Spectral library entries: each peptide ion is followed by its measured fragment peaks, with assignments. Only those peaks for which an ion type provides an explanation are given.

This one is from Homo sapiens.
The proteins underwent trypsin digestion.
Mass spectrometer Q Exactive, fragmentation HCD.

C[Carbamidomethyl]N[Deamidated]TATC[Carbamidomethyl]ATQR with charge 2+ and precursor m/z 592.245
133.04,0.826 [a1];
145.10,0.075 [internal TA-CO];
158.09,0.055 [y1-NH3];
173.09,0.063 [internal TA];
175.12,0.419 [y1];
189.09,0.049 [internal N[Deamidated]T-CO];
217.08,0.073 [internal N[Deamidated]T];
232.08,0.059 [internal C[Carbamidomethyl]A];
248.07,0.058 [a2];
258.05,0.116 [b2-H2O];
276.06,0.196 [b2];
286.15,0.071 [y2-NH3];
303.18,0.189 [y2];
318.15,0.047 [y5^2+];
349.12,0.066 [a3];
359.10,0.232 [b3-H2O];
360.09,0.164 [b3-NH3];
368.67,0.055 [y6^2+];
377.11,0.257 [b3];
404.23,0.306 [y3];
420.16,0.058 [a4];
430.14,0.100 [b4-H2O];
448.15,0.072 [b4];
475.26,0.353 [y4];
531.19,0.070 [b5-H2O];
583.25,0.139 [parent-H2O^2+];
618.27,0.054 [y5-NH3];
635.29,0.708 [y5];
718.32,0.048 [y6-H2O];
736.34,1.000 [y6];
789.37,0.095 [y7-H2O];
807.38,0.921 [y7];
908.42,0.447 [y8];
1005.44,0.054 [y9-H2O];
1006.42,0.049 [y9-NH3];
1023.45,0.316 [y9]
Chance of being right: 99%